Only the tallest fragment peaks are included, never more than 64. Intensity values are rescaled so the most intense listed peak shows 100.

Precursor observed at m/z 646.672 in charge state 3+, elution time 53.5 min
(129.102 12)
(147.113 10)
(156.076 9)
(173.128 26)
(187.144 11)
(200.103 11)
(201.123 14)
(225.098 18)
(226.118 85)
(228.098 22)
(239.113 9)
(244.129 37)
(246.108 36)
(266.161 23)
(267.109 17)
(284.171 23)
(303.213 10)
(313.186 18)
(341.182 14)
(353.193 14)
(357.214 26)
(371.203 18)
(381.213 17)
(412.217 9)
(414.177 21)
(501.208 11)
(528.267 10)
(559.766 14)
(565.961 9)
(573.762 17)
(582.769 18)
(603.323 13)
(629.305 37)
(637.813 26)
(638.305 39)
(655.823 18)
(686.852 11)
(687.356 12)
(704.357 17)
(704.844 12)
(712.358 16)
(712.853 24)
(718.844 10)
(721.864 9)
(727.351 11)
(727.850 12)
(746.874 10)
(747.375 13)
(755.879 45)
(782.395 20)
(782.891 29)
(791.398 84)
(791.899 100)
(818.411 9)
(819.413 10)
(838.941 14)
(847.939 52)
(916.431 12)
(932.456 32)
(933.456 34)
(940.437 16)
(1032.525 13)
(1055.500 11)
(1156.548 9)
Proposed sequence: (+43.01)-SLLASLHTSRSAYHSHK
Conf.: fairly high
Modified residues: carbamylation on the N-terminus
Order not shown by the fragments: H7-H14
Peak identities:
y1-H2O: 129.102
y1: 147.113
b2-H2O: 226.118
b2: 244.129
y2-H2O: 266.161
y2: 284.171
y3-H2O: 353.193
b3: 357.214
y3: 371.203
y16+++: 603.323
y11++: 655.823
y12++: 712.358
y12++ isotope: 712.853
y13-H2O++: 746.874
y13-H2O++ isotope: 747.375
y13++: 755.879
y14-H2O++: 782.395
y14-NH3++: 782.891
y14++: 791.398
y14++ isotope: 791.899
y15-H2O++: 838.941
y15++: 847.939
y9-NH3: 1055.500
y10-NH3: 1156.548

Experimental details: The protein sample was treated with trypsin for digestion. MS/MS on Orbitrap Exploris 480, fragmentation by HCD.